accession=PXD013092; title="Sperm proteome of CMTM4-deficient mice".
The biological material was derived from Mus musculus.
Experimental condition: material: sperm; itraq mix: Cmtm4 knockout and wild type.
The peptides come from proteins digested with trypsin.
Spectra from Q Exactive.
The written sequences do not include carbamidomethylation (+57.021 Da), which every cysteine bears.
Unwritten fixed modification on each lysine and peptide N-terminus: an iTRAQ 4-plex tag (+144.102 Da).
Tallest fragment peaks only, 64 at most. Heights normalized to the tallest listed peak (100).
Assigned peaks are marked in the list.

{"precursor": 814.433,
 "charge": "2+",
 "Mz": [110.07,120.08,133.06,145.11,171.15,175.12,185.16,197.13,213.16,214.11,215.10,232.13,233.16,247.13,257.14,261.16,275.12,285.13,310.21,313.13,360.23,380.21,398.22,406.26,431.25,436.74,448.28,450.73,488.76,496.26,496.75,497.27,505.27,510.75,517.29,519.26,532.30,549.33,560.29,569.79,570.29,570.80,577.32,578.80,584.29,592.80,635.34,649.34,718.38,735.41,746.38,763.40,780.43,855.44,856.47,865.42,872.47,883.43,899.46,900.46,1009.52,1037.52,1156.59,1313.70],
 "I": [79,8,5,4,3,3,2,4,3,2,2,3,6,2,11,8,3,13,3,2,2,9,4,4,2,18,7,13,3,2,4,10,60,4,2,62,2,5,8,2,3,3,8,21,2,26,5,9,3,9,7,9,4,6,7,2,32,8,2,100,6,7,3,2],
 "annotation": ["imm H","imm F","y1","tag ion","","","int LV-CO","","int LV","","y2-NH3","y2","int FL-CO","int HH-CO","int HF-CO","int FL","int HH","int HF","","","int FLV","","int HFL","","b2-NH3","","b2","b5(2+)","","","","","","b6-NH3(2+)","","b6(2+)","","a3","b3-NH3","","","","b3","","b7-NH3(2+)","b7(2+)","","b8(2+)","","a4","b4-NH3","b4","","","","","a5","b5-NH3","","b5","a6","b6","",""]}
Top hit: FREWHHFLVVN
Probability: 0.99
Alternative assignments: -
Mods: only the fixed ones | Elemental formula: C76[13C]3H110N21[15N]O16 | Calculated monoisotopic mass: 1626.8541 Da | Matched intensity: 71% | Cleavages seen: 9 of 10 | Protein match: Phosphatidylethanolamine-binding protein 1 (Pebp1, P70296) | Residues: 81-91 | Protein's organism: Mus musculus | Cleavage: one end was not made by the enzyme | Order not fixed by the main ion series: F1-R2